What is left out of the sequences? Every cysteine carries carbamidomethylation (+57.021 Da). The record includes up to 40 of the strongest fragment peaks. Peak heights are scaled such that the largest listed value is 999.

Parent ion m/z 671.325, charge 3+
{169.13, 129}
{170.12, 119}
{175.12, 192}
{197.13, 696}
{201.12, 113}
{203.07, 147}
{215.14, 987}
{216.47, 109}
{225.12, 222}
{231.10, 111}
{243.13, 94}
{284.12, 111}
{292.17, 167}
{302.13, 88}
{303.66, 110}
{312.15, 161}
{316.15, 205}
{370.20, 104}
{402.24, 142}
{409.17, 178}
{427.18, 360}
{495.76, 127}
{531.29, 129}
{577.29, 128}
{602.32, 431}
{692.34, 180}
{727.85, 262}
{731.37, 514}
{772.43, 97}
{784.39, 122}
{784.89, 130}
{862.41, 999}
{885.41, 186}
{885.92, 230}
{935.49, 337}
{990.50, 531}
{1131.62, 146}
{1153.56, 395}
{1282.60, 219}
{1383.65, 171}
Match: EISDLATEYKMEAEQVR
Chance of being right: 99%
PTMs: none
Elemental formula: C85H138N22O32S
Theoretical neutral mass: 2010.9568 Da
Matched intensity: 80%
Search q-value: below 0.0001
Protein match: Trigger factor (tig, Q8CWZ6)
Order taken from the database: E1-I2, S3-D4, Q15-V16
Fragment annotation: y7 at 862.41 | a2 at 215.14 | y8 at 990.50 | y6 at 731.37 | y5 at 602.32 | y9 at 1153.56 | b4-H2O at 427.18 | y12^2+ at 727.85 | y15^2+ isotope at 885.92 | b2-H2O at 225.12 | y10 at 1282.60 | internal ISD at 316.15 | y1 at 175.12 | y15^2+ at 885.41 | y11^2+ at 692.34 | y11 at 1383.65 | internal YK at 292.17 | b3-H2O at 312.15 | internal SD at 203.07 | y3 at 402.24 | y13^2+ isotope at 784.89 | y4 at 531.29 | y9^2+ at 577.29 | y8^2+ at 495.76 | y13^2+ at 784.39 | internal IS at 201.12 | internal ATE-H2O at 284.12 | internal TE at 231.10 | b2 at 243.13 | internal ATE at 302.13

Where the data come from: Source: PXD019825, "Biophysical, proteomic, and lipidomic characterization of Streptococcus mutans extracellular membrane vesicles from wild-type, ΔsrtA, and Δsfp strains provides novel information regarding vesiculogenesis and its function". Organism of origin: Streptococcus mutans serotype C. The sample: material: cytoplasmic membrane; medium: Terleckyj defined medium; genotype: wild type. enzyme=trypsin. Source instrument: Q Exactive HF.